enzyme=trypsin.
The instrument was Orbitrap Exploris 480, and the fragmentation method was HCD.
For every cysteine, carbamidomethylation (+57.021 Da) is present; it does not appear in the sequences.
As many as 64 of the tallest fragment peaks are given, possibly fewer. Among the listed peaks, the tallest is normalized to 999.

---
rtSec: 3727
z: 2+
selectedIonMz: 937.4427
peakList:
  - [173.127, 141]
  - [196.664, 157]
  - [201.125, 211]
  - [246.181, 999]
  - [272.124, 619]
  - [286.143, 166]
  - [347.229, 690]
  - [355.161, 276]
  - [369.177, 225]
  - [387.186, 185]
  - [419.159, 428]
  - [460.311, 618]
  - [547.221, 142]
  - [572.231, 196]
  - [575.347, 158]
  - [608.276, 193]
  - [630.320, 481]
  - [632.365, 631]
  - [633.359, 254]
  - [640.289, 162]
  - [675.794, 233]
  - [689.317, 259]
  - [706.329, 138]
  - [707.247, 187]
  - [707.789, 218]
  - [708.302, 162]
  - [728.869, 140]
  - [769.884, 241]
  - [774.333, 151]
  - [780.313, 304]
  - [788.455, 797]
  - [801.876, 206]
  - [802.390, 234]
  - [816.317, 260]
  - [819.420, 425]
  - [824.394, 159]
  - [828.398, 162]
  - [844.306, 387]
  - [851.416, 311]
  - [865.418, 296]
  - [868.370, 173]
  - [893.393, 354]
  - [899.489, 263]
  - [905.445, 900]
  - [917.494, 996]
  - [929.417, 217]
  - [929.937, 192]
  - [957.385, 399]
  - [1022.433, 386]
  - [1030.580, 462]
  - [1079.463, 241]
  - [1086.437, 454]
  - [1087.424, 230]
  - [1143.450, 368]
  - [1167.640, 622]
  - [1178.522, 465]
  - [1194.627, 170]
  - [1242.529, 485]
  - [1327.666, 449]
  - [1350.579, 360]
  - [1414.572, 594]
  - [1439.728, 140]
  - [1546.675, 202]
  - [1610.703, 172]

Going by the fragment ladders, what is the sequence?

The precursor ion (m/z 937.4427, charge 2+) has a neutral mass of 1872.871 Da.

Starting from water plus a proton (19.018), the y series reads from the C-terminus:
y2 246.181: +227.163 = a gap consistent with K + V
y3 347.229: +101.048 = T
y4 460.311: +113.082 = L/I
y5 575.347: +115.036 = D
y6 632.365: +57.018 = G
y? 788.455: +156.090 = a gap consistent with R, or G + V
y? 917.494: +129.039 = E
y? 1030.580: +113.086 = L/I
y? 1167.640: +137.060 = H
y? 1327.666: +160.026 = C(+57.02)
Beyond the last y ion, up to the whole peptide (MH+): 546.21 = a gap, not read here

b series (read from the N-terminus; start 1.007, a proton):
b? 272.124: +271.117 = a gap consistent with D + R
b? 419.159: +147.035 = M(+15.99)
b? 547.221: +128.062 = Q
b? 707.247: +160.026 = C(+57.02)
b? 844.306: +137.059 = H
b? 957.385: +113.079 = L/I
b? 1086.437: +129.052 = E
b? 1143.450: +57.013 = G
b? 1242.529: +99.079 = V
b? 1414.572: +172.043 = a gap consistent with D + G

Together the steps give <gap 271.117>M[Oxidation]QCHLEGVGDLT<gap 227.163>, with each open stretch written as its mass. L is written for L/I.

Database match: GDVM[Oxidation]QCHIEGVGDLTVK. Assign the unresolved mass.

GDV weighs 271.117, for the gap of 271.117.
VK weighs 227.163, for the gap of 227.163.
Peptide mass: 1872.871 Da (calculated).

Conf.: 99%
Peak assignments: 246.18 is y2, 347.23 is y3, 460.31 is y4, 575.35 is y5, 632.37 is y6, 788.46 is y8, 917.49 is y9, 1030.58 is y10, 1167.64 is y11, 1327.67 is y12, 801.88 is y14^2, 851.42 is y15^2, 272.12 is b3, 419.16 is b4, 547.22 is b5, 707.25 is b6, 844.31 is b7, 957.39 is b8, 1086.44 is b9, 1143.45 is b10, 572.23 is b10^2, 1242.53 is b11, 1414.57 is b13, 707.79 is b13^2, 899.49 is y9-H2O, 769.88 is y14-CH4SO^2, 819.42 is y15-CH4SO^2, 355.16 is b4-CH4SO, 780.31 is b7-CH4SO, 893.39 is b8-CH4SO, 1022.43 is b9-CH4SO, 1079.46 is b10-CH4SO, 1178.52 is b11-CH4SO, 1350.58 is b13-CH4SO, 1610.70 is b15-H2O, 816.32 is a7, 905.45 is prec-CH4SO^2, 173.13 is int. TV-CO, 201.13 is int. TV, 387.19 is int. GDLT